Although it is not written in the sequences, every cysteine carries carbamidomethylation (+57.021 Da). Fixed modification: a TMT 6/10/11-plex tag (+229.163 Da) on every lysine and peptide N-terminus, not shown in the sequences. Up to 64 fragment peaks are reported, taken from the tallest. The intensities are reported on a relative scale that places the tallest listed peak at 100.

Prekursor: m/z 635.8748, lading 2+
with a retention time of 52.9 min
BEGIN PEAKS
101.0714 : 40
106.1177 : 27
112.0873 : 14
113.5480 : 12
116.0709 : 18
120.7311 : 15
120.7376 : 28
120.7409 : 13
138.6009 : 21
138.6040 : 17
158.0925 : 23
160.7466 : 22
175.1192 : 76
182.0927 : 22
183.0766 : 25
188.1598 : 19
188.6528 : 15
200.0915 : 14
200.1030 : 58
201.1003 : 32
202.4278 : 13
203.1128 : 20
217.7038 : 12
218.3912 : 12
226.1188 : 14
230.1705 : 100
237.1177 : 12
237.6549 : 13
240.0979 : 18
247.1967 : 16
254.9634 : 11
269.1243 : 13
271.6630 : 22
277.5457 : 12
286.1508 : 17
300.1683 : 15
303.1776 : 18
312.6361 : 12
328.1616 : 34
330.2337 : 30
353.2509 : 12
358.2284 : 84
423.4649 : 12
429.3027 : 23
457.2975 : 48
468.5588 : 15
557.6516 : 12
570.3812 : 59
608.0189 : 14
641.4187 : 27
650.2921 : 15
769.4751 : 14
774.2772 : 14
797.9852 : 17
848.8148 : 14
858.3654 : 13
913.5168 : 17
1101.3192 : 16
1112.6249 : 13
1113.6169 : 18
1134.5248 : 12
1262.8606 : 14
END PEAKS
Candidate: QVIAQQAQR [confident]
Molecular formula: C51[13C]4H96N17[15N]O16; Calculated monoisotopic mass: 1269.7356 Da; Backbone bonds with an ion: 7 of 8; Species: Drosophila melanogaster; Neutral mass: 1269.735 Da; Stretches of unproven order: Q6-A7
Peak assignments: y1 = 175.12, y2 = 303.18, y8 = 913.52, b1 = 358.23, b2 = 457.30, b3 = 570.38, b4 = 641.42, b5 = 769.48, y1-NH3 = 158.09, y2-NH3 = 286.15, a1 = 330.23, a2 = 429.30, int. AQQ = 328.16, Imm-Q = 101.07, Imm-R-NH3 = 112.09, cleaved tag = 230.17

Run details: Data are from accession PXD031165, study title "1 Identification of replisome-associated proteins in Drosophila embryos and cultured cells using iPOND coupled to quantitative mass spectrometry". The sample is from Drosophila melanogaster. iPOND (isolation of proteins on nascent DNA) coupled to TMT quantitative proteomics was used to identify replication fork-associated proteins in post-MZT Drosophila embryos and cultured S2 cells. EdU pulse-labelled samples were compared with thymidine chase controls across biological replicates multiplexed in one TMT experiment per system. Experimental condition: material: whole embryos; time: 3-5 h after egg laying (post-MZT); extract: iPOND streptavidin pull-down of EdU-labelled nascent chromatin; multiplexed conditions: EdU pulse and thymidine chase replicates. Digestion enzyme: trypsin. Fragmentation used: HCD.